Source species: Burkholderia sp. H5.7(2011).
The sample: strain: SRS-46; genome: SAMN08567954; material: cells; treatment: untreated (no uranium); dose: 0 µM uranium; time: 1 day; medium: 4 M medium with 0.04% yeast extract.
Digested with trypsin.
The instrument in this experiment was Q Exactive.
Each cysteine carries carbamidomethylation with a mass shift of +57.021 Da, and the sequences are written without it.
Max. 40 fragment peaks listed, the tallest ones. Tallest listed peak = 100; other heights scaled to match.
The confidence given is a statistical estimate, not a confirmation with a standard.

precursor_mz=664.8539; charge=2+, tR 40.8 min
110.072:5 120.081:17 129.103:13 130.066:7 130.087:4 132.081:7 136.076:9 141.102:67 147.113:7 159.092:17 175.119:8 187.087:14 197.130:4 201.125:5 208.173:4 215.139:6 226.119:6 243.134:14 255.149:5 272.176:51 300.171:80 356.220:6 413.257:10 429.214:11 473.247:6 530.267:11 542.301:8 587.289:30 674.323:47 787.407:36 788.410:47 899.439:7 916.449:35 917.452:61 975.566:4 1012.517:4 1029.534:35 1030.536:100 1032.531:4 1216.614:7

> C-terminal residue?
Arginine, i.e. R.

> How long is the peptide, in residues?
12 residues in total.

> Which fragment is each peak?
300.171: b2 | 272.176: a2 | 674.323: y7 | 787.407: y8 | 1029.534: y10 | 916.449: y9 | 587.289: y6 | 159.092: imm(W) | 243.134: int(LE) | 429.214: int(WLE) | 530.267: y5 | 413.257: b3 | 175.119: y1 | 542.301: b4 | 473.247: y4 | 215.139: int(LE-CO) | 356.220: int(LEL) | 201.125: int(LS)

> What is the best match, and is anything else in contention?
#1 IWLELSGGPNSR | 99%

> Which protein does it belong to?
Catalase-peroxidase (katG, A0A1B4PP55, Burkholderia cepacia), residues 187 to 198; it is shared, with other genes numbering 1.